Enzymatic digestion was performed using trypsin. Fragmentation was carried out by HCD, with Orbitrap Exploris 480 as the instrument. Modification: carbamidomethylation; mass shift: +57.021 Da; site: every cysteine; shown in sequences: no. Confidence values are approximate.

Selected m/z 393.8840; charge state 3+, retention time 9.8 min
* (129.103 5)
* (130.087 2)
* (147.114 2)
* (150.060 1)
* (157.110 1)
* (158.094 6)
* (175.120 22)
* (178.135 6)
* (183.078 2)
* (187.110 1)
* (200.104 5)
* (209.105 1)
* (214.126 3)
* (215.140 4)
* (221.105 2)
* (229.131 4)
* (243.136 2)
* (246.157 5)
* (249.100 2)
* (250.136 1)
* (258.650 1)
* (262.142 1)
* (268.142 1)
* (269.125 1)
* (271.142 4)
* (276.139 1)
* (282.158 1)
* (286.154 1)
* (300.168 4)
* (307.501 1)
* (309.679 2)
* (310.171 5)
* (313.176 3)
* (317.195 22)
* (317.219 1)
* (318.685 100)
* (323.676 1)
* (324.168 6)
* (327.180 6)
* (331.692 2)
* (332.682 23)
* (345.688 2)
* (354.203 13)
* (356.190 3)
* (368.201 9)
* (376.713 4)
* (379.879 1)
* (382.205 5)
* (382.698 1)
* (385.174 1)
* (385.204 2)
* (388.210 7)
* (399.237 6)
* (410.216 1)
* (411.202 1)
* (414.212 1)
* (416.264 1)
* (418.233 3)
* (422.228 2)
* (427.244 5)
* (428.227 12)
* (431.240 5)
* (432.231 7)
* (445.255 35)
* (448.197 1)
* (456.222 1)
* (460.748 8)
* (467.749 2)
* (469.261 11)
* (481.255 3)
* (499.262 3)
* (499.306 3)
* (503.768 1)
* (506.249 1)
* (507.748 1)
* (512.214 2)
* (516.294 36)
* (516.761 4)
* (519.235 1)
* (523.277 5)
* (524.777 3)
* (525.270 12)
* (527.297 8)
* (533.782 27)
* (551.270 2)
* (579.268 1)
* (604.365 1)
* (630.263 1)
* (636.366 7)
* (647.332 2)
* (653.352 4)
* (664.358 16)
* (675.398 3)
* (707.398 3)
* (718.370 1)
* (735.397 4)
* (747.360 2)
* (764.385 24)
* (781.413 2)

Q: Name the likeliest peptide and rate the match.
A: {"LERQHAQAAR": "near certain"}

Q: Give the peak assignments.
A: y1 = 175.12; y2 = 246.16; y3 = 317.20; y4 = 445.26; y5 = 516.29; y5^2 = 258.65; y6 = 653.35; y6^2 = 327.18; y7 = 781.41; y8^2 = 469.26; y8^3 = 313.18; y9^2 = 533.78; y9^3 = 356.19; b2 = 243.14; b3 = 399.24; b4 = 527.30; b5 = 664.36; b5^2 = 332.68; b6 = 735.40; b6^2 = 368.20; b7^2 = 432.23; b8^2 = 467.75; y1-H2O = 157.11; y1-NH3 = 158.09; y2-NH3 = 229.13; y3-NH3 = 300.17; y4-H2O = 427.24; y4-NH3 = 428.23; y5-NH3 = 499.26; y5-NH3^2 = 250.14; y7-NH3 = 764.39; y7-NH3^2 = 382.70; y8-NH3^2 = 460.75; y9-H2O^2 = 524.78; y9-NH3^2 = 525.27; b5-NH3 = 647.33; b5-H2O^2 = 323.68; b5-NH3^2 = 324.17; b6-NH3 = 718.37; a2 = 215.14; a4 = 499.31; a5 = 636.37; a6 = 707.40; p-NH3^3 = 388.21; AQ internal = 200.10; HA internal = 209.11; ER-H2O internal = 268.14; AQA internal = 271.14; ER internal = 286.15; ERQ internal = 414.21; RQH internal = 422.23; ERQH internal = 551.27